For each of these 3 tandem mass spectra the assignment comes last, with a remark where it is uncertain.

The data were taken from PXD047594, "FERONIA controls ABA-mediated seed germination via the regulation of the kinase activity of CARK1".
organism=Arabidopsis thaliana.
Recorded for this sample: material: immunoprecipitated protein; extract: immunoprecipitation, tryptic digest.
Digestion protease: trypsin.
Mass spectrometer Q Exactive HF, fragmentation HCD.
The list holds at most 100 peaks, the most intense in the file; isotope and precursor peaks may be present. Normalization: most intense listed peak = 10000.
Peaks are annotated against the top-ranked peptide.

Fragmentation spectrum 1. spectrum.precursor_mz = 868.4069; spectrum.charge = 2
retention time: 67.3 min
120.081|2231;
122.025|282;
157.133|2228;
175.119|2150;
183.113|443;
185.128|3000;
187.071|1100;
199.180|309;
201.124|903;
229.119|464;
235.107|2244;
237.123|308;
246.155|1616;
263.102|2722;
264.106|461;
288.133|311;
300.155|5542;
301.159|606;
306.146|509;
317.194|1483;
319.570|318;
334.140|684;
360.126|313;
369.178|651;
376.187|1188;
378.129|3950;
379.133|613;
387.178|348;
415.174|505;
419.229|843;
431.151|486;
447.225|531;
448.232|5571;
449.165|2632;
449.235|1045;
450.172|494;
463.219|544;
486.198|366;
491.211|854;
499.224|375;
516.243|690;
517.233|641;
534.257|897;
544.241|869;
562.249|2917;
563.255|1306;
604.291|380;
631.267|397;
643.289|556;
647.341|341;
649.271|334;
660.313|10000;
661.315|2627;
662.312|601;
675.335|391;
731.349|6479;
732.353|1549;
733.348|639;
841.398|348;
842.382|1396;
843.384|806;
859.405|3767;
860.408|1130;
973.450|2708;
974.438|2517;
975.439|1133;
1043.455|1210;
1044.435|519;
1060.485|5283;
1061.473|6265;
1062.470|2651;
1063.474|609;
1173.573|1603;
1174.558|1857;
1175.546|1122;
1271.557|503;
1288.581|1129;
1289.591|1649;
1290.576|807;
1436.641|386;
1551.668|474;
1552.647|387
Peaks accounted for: 175.119: y1 +R | 246.155: y2 +A | 317.194: y3 +A | 448.232: y4 +M | 660.313: y6 +PD | 731.349: y7 +A | 859.405: y8 +Q | 974.438: y9 +N[Deamidated] | 1061.473: y10 +S | 1174.558: y11 +L | 1289.591: y12 +D | 1436.641: y13 +F | 1551.668: y14 +D | 185.128: b2 +IA | 300.155: b3 +D | 447.225: b4 +F | 562.249: b5 +D | 675.335: b6 +L | 1288.581: b12 | 643.289: y6-NH3 | 841.398: y8-H2O | 842.382: y8-NH3 | 1043.455: y10-H2O | 1044.435: y10-NH3 | 544.241: b5-H2O | 1271.557: b12-NH3 | 157.133: a2 | 419.229: a4 | 534.257: a5 | 647.341: a6 | 183.113: int LS-H2O | 187.071: int AD | 201.124: int LS | 229.119: int DL | 235.107: int DF-CO | 263.102: int DF | 334.140: int ADF | 376.187: int FDL | 378.129: int DFD | 449.165: int ADFD | 463.219: int FDLS | 486.198: int PDMAA | 491.211: int DFDL | 120.081: imm. F | 264.106: int DF M+1 | 301.159: b3 M+1 | 379.133: int DFD M+1 | 449.235: y4 M+1 | 450.172: int ADFD M+1 | 563.255: b5 M+1 | 661.315: y6 M+1 | 662.312: y6 M+2 | 732.353: y7 M+1 | 843.384: y8-NH3 M+1 | 860.408: y8 M+1 | 975.439: y9 M+1 | 1062.470: y10 M+1 | 1063.474: y10 M+2
Proposed peptides:
#1 IADFDLSN[Deamidated]QAPDMAAR 98%
Mass error: +6.3 ppm
Precursor neutral mass: 1734.799 Da

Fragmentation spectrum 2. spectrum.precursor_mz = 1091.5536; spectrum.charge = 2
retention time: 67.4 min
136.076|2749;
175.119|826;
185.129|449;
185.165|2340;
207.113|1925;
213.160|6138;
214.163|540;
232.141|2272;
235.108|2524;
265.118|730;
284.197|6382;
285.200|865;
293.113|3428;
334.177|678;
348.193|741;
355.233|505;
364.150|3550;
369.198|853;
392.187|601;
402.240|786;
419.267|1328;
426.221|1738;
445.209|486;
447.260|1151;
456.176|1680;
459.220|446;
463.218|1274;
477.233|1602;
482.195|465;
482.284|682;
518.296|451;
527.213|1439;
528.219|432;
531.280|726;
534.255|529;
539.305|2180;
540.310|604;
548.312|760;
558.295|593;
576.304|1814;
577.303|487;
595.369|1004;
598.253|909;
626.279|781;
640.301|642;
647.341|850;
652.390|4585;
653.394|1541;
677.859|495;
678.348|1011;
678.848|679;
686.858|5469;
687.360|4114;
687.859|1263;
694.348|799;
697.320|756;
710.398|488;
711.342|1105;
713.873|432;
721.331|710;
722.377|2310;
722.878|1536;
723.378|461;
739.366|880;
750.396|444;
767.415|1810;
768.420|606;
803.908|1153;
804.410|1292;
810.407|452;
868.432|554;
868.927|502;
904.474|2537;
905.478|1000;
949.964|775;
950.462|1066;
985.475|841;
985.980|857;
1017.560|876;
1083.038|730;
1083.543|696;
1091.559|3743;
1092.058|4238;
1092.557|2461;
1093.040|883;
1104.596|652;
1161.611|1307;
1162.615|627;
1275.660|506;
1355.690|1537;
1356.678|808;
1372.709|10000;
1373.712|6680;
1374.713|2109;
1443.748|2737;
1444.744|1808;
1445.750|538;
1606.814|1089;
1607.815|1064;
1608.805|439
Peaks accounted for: 175.119: y1 +R | 232.141: y2 +G | 426.221: y3 +H[Carbamidomethyl] | 539.305: y4 +L | 652.390: y5 +I | 767.415: y6 +D | 904.474: y7 +H | 1017.560: y8 +L | 1104.596: y9 +S | 1161.611: y10 +G | 1275.660: y11 +N | 1372.709: y12 +P | 686.858: y12++ | 1443.748: y13 +A | 722.377: y13++ | 1606.814: y14 +Y | 803.908: y14++ | 868.432: y15++ +E | 949.964: y16++ +Y | 985.475: y17++ +A | 213.160: b2 +VL | 284.197: b3 +A | 447.260: b4 +Y | 576.304: b5 +E | 739.366: b6 +Y | 810.407: b7 +A | 750.396: y6-NH3 | 1355.690: y12-NH3 | 677.859: y12-H2O++ | 678.348: y12-NH3++ | 558.295: b5-H2O | 185.165: a2 | 419.267: a4 | 1083.038: prec-NH3++ | 1091.559: prec++ | 185.129: int LA | 207.113: int AY-CO | 235.108: int AY | 265.118: int YE-CO | 293.113: int YE | 348.193: int LAY | 364.150: int AYE | 456.176: int YEY | 477.233: int LAYE | 527.213: int AYEY | 136.076: imm. Y | 214.163: b2 M+1 | 285.200: b3 M+1 | 528.219: int AYEY M+1 | 540.310: y4 M+1 | 577.303: b5 M+1 | 653.394: y5 M+1 | 678.848: y12-NH3++ M+1 | 687.360: y12++ M+1 | 687.859: y12++ M+2 | 722.878: y13++ M+1 | 723.378: y13++ M+2 | 768.420: y6 M+1 | 804.410: y14++ M+1 | 868.927: y15++ M+1 | 905.478: y7 M+1 | 950.462: y16++ M+1 | 985.980: y17++ M+1 | 1083.543: prec-NH3++ M+1 | 1092.058: prec++ M+1 | 1092.557: prec++ M+2 | 1162.615: y10 M+1 | 1373.712: y12 M+1 | 1374.713: y12 M+2 | 1444.744: y13 M+1 | 1445.750: y13 M+2 | 1607.815: y14 M+1 | 1608.805: y14 M+2
Proposed peptides:
#1 VLAYEYAPNGSLHDILH[Carbamidomethyl]GR 75%
Precursor neutral mass: 2181.093 Da

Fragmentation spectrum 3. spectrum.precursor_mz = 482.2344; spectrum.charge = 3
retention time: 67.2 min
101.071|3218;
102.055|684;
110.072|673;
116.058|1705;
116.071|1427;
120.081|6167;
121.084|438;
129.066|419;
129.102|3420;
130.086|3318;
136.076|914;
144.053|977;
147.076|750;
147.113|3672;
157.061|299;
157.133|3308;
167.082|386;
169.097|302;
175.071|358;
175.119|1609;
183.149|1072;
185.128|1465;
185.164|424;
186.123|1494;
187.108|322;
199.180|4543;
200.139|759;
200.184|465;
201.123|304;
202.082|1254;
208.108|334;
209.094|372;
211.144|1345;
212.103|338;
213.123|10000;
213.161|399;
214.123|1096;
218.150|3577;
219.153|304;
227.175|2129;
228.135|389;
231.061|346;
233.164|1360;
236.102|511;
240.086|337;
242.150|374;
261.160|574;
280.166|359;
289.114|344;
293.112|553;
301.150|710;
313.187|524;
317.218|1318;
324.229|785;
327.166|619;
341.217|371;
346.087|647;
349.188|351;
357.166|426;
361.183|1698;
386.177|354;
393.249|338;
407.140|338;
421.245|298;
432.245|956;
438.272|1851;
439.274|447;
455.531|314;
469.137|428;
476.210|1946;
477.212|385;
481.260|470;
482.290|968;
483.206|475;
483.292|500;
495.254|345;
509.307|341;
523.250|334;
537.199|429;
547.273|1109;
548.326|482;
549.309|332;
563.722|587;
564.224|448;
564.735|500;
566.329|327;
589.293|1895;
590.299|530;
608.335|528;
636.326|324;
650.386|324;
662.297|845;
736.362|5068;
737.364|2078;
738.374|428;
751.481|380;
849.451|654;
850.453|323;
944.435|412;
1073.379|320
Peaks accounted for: 147.113: y1 +K | 218.150: y2 +A | 317.218: y3 +V | 432.245: y4 +D | 547.273: y5 +D | 944.435: y8 +LFD[Cation:Na] | 175.071: b2 +SS | 289.114: b3 +N | 129.102: y1-H2O | 130.086: y1-NH3 | 200.139: y2-H2O | 201.123: y2-NH3 | 157.061: b2-H2O | 147.076: a2 | 301.150: int SNV | 120.081: imm. F | 121.084: imm. F M+1 | 219.153: y2 M+1
Proposed peptides:
#1 SSNVLLFDDDVAK + a sodium ion in place of a proton (+21.982 Da) (site open) 90%
Precursor neutral mass: 1443.681 Da